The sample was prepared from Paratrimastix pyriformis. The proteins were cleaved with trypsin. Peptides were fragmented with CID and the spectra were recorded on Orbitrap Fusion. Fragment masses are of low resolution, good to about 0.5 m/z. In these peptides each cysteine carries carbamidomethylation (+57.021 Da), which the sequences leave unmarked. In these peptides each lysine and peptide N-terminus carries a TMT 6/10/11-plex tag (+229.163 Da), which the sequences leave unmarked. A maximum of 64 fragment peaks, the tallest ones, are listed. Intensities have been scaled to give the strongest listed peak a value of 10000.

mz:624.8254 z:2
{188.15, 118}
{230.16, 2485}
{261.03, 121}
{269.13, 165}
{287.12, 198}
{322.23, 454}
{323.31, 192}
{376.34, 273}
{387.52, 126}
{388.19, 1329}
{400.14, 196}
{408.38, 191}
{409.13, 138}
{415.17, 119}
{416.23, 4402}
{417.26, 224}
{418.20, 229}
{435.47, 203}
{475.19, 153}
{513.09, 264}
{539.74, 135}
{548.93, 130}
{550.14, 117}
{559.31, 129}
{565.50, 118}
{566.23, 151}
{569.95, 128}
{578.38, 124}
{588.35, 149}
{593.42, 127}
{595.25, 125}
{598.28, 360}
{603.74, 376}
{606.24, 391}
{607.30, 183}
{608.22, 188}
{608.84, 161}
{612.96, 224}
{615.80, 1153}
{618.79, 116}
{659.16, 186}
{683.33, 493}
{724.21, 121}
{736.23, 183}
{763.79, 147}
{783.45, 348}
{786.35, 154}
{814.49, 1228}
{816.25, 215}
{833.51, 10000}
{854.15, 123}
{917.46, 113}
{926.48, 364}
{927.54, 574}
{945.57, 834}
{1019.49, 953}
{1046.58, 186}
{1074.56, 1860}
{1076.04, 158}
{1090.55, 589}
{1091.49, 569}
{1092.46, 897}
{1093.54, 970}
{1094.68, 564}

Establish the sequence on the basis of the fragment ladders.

Since the precursor at m/z 624.8254 has charge 2+, its neutral mass is 1247.636 Da.

b ions in order from the N-terminus, measured from a proton (1.007):
b1 416.23: +415.22 = W with the terminal +229.16
b2 513.09: +96.86 = P
b4 683.33: +170.24 = possibly A + V, or G + L/I (order not shown)
b5 814.49: +131.16 = M
b6 945.57: +131.08 = M
b7 1074.56: +128.99 = E
From the last b ion up to MH+ less water: 156.07 = R

Together the steps give WP[gap 170.24]MMER, with each open stretch written as its mass.

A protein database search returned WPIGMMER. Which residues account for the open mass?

170.24: IG, 170.106 by calculation
Calculated mass 1247.636 Da; observed 1247.636 Da.

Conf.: 0.99
Fragment ions:
* 388.19 = a1+
* 416.23 = b1+
* 418.20 = y3-NH3+
* 435.47 = y3+
* 513.09 = b2+
* 598.28 = a3+
* 606.24 = y5-NH3+
* 607.30 = y5-NH3+ isotope
* 615.80 = prec-H2O++
* 683.33 = b4+
* 814.49 = b5+
* 816.25 = y7-NH3+
* 833.51 = y7+
* 927.54 = b6-H2O+
* 945.57 = b6+
* 1074.56 = b7+